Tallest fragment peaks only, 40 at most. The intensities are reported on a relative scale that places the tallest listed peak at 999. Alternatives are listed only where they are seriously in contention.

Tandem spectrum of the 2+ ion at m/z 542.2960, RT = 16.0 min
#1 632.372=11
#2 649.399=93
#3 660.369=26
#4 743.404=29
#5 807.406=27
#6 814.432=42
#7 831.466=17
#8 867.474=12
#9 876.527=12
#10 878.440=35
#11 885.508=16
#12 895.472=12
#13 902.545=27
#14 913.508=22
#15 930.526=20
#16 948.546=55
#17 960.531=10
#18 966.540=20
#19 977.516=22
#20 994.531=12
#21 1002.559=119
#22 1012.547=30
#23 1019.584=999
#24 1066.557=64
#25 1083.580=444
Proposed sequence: RLRNHM[Oxidation]AVA (highly likely, 90%)
PTMs: oxidation on M6
Formula: C44H78N18O12S
Calculated monoisotopic mass: 1082.5767 Da
Share of listed intensity explained: 29%
Cleavages seen: 2 of 8
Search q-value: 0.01
Protein: Cytochrome c oxidase subunit 6C (COX6C, P09669)
Residues: 18-26
Species: Homo sapiens
Neutral mass: 1082.577 Da
Annotated peaks:
#1 632.372=11 "?"
#2 649.399=93 "?"
#3 660.369=26 "b5-17"
#4 743.404=29 "?"
#5 807.406=27 "b6-17"
#6 814.432=42 "?"
#7 831.466=17 "b7-64"
#8 867.474=12 "a7"
#9 876.527=12 "?"
#10 878.440=35 "b7-17"
#11 885.508=16 "?"
#12 895.472=12 "b7"
#13 902.545=27 "?"
#14 913.508=22 "?"
#15 930.526=20 "?"
#16 948.546=55 "?"
#17 960.531=10 "?"
#18 966.540=20 "a8"
#19 977.516=22 "b8-17"
#20 994.531=12 "b8"
#21 1002.559=119 "?"
#22 1012.547=30 "?"
#23 1019.584=999 "?"
#24 1066.557=64 "?"
#25 1083.580=444 "parent"

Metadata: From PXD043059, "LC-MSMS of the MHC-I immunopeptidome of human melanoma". The analysed material came from Homo sapiens. Note that the peptides were measured with no protease digestion. MS used: orbitrap.